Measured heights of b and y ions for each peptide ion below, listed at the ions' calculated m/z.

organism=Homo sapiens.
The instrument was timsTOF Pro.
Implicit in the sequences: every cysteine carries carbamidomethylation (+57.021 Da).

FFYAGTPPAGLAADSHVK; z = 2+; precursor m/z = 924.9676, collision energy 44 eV
295.144;73.8 b2,
529.245;87.3 b4,
586.266;60.3 b5,
656.336;44.4 y6,
687.314;49.2 b6,
727.373;16.7 y7,
881.419;31.7 b8,
897.479;100.0 y9,
1065.569;81.0 y11,
1162.621;59.5 y12,
1320.691;45.2 y14

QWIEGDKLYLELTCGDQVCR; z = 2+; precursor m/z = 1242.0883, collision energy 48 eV
562.277;100.0 y4,
677.304;61.5 y5,
894.356;9.4 y7,
970.499;32.3 b8,
995.403;37.5 y8,
1133.563;65.6 b9,
1513.677;68.8 y12

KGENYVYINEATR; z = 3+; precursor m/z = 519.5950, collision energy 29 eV
276.167;93.7 y2,
476.246;81.1 y4,
590.289;71.2 y5,
592.273;100.0 b5,
686.331;55.9 y11²⁺,
691.341;94.6 b6,
703.373;82.9 y6,
854.404;81.1 b7,
866.437;91.9 y7,
965.505;68.5 y8,
967.488;38.7 b8

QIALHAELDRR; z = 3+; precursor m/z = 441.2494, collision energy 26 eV
280.169;75.6 y4²⁺,
331.220;54.8 y2,
446.247;49.4 y3,
448.738;80.4 y7²⁺,
505.281;69.0 y8²⁺,
540.799;100.0 y9²⁺,
559.331;23.2 y4,
574.315;70.8 b10²⁺,
597.341;88.7 y10²⁺,
688.374;39.3 y5,
759.411;49.4 y6,
896.470;16.7 y7,
1080.591;14.3 y9

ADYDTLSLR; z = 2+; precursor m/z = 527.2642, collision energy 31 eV
375.235;40.6 y3,
488.319;20.3 y4,
589.367;100.0 y5,
704.394;74.8 y6,
867.457;28.0 y7,
982.484;25.2 y8

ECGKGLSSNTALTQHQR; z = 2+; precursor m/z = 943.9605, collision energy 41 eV
532.218;40.4 b5,
933.409;47.5 b9,
954.512;59.6 y8,
1068.554;100.0 y9,
1105.494;57.4 b11,
1155.587;44.8 y10

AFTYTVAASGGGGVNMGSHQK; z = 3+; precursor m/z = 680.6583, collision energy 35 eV
320.160;63.8 b3,
412.230;51.4 y3,
483.224;19.8 b4,
507.743;87.0 y10²⁺,
536.254;97.8 y11²⁺,
556.284;100.0 y5,
584.271;28.8 b5,
608.280;52.5 y13²⁺,
679.318;66.1 y15²⁺,
687.324;39.0 y6,
728.852;59.9 y16²⁺,
754.377;54.8 b7,
779.376;56.5 y17²⁺,
801.367;31.1 y7,
1014.479;57.6 y10,
1128.521;18.6 y12,
1215.553;32.2 y13,
1286.591;26.6 y14,
1357.628;22.6 y15,
1456.696;23.7 y16

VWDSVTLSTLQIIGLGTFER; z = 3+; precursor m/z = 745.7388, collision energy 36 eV
609.299;100.0 y5,
722.383;66.7 y6,
779.405;58.5 y7,
801.414;47.1 b7,
888.446;70.8 b8,
892.489;49.6 y8,
1005.573;16.3 y9,
1230.636;65.0 b11

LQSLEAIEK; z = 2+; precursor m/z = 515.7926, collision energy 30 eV
242.150;35.4 b2,
389.239;32.3 y3,
460.277;42.6 y4,
571.309;29.9 b5,
589.319;100.0 y5,
702.403;19.5 y6,
789.435;56.2 y7,
917.494;30.7 y8

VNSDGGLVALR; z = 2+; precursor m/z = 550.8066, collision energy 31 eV
359.240;52.6 y3,
458.309;50.4 y4,
571.393;86.7 y5,
628.414;54.8 y6,
685.436;65.2 y7,
742.373;15.6 b8,
800.462;100.0 y8,
887.495;99.3 y9,
1001.537;32.6 y10